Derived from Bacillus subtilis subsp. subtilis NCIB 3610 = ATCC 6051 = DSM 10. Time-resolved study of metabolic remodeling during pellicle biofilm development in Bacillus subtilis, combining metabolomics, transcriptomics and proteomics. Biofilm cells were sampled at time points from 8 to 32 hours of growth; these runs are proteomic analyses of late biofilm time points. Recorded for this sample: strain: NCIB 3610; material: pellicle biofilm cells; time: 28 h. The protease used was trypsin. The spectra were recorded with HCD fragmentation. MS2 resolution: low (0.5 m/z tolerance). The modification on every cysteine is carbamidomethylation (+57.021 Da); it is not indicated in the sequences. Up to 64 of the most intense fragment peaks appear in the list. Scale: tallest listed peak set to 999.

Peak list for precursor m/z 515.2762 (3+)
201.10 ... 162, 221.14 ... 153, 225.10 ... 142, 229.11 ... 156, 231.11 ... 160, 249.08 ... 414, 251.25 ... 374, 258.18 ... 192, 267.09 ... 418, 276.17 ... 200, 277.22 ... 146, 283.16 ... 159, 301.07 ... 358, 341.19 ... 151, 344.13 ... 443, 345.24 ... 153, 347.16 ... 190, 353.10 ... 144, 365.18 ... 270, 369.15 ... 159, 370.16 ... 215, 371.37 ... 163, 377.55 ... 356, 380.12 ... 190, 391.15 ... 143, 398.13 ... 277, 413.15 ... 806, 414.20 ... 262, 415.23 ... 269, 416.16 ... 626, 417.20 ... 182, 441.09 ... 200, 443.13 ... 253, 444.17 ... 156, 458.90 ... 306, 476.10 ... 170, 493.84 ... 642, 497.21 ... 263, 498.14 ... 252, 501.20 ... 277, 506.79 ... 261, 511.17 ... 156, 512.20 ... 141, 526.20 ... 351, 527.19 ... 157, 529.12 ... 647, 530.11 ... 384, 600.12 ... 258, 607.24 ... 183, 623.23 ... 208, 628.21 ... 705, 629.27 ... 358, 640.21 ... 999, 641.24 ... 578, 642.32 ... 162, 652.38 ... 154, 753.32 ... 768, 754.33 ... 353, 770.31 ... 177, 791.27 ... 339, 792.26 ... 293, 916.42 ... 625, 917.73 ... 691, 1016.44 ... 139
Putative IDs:
1. GKDDIVYLNLHEK: 0.99
Chemical formula: C69H110N18O22
Calculated monoisotopic mass: 1542.8042 Da
Mass error: +1.7 ppm
Cleavages seen: 9 of 12
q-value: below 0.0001
From protein: ESX secretion system protein YukB (yukB, C0SPA7)
Position in protein: 660-672
Species: Bacillus subtilis
Residues the ladder does not order: G1-D3, E12-K13
Fragment ions: y2 (276.17); b3 (301.07); y6^2 (377.55); b4-18 (398.13); y3 (413.15); y3+i (414.20); b4 (416.16); b4+i (417.20); y7^2 (458.90); b5-18 (511.17); y4 (526.20); y4+i (527.19); b5 (529.12); y5-17 (623.23); b6 (628.21); b6+i (629.27); y5 (640.21); y6 (753.32); y6+i (754.33); b7 (791.27); y7 (916.42)